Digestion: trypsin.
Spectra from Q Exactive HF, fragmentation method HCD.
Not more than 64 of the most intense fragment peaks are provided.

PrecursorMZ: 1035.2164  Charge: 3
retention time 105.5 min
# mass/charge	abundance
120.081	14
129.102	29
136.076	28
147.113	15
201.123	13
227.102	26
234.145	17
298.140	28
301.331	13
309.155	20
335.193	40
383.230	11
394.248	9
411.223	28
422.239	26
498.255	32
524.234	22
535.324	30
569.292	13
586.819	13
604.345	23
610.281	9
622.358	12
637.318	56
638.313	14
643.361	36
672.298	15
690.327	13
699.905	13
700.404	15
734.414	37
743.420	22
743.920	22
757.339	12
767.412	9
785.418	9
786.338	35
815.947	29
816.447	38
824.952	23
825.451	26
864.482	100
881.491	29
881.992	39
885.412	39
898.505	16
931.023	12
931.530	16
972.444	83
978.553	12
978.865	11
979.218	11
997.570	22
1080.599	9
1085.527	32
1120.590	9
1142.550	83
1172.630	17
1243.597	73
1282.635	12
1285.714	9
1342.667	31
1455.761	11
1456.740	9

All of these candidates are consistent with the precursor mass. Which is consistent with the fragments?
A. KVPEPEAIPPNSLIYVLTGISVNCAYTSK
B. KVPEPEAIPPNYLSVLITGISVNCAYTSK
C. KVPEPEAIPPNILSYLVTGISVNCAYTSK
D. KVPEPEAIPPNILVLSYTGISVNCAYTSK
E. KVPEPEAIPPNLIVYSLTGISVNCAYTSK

C: KVPEPEAIPPNILSYLVTGISVNCAYTSK. Compare the matched b and y ions: 20 for A, 17 for B, 25 for C, 20 for D and 20 for E.

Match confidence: confident, 99%
Ion assignments:
- b8, 864.48
- y11, 1142.55
- y9, 972.44
- y12, 1243.60
- internal PEPEAI, 637.32
- y3, 335.19
- b16++ iso1, 881.99
- y8, 885.41
- b15-H2O++ iso1, 816.45
- b14-H2O++, 734.41
- b12++, 643.36
- y7, 786.34
- y4, 498.26
- y10, 1085.53
- y13, 1342.67
- internal PPNIL, 535.32
- y1-H2O, 129.10
- b15-H2O++, 815.95
- b16++, 881.49
- internal PEA, 298.14
- internal PEAI, 411.22
- imm(Y), 136.08
- internal PE, 227.10
- b15++ iso1, 825.45
- internal IPPN, 422.24
- b15++, 824.95
- b14++ iso1, 743.92
- internal PEPEA, 524.23
- b14++, 743.42
- internal PPN, 309.16
- y2, 234.15
- b11, 1172.63
- b17++ iso1, 931.53
- y1, 147.11
- y6, 672.30
- b13++ iso1, 700.40
- internal LS, 201.12
- b13++, 699.91
- b11++, 586.82
- y5, 569.29
- b17++, 931.02
- internal PPNILS, 622.36
- y14, 1455.76
- b12, 1285.71
- y21++, 1120.59